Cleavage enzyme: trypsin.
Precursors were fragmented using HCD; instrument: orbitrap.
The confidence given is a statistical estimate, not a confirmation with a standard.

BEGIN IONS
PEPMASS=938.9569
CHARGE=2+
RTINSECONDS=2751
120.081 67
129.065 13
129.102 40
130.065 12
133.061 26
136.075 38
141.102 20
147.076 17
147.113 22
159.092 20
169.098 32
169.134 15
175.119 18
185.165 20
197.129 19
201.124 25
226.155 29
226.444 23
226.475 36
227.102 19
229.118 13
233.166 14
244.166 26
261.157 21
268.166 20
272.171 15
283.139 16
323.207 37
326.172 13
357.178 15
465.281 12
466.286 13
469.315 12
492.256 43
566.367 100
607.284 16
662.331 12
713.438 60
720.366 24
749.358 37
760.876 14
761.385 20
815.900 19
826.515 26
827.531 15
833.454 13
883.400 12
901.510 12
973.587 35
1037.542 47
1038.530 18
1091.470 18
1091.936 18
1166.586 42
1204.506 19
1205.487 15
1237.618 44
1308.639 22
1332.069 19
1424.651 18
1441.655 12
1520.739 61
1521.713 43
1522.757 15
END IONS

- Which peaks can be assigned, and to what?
  175.119 is y1, 272.171 is y2, 492.256 is y4, 607.284 is y5, 720.366 is y6, 833.454 is y7, 1037.542 is y9, 1166.586 is y10, 1237.618 is y11, 1520.739 is y14, 760.876 is y14++, 229.118 is b2, 357.178 is b3, 815.900 is y15-H2O++, 201.124 is a2, 120.081 is imm F, 136.075 is imm Y

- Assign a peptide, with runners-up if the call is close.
  IDQPDAAEGFILDGYPR (confident)

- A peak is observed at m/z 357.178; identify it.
  Assignment for m/z 357.178: b3, i.e. the first 3 residues (IDQ), charge 1+.

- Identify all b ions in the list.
  b2 and b3.

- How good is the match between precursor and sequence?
  The calculated value is m/z 938.9574, and the resulting error is -0.6 ppm.

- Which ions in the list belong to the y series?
  y1, y2, y4, y5, y6, y7, y9, y10, y11 and y14.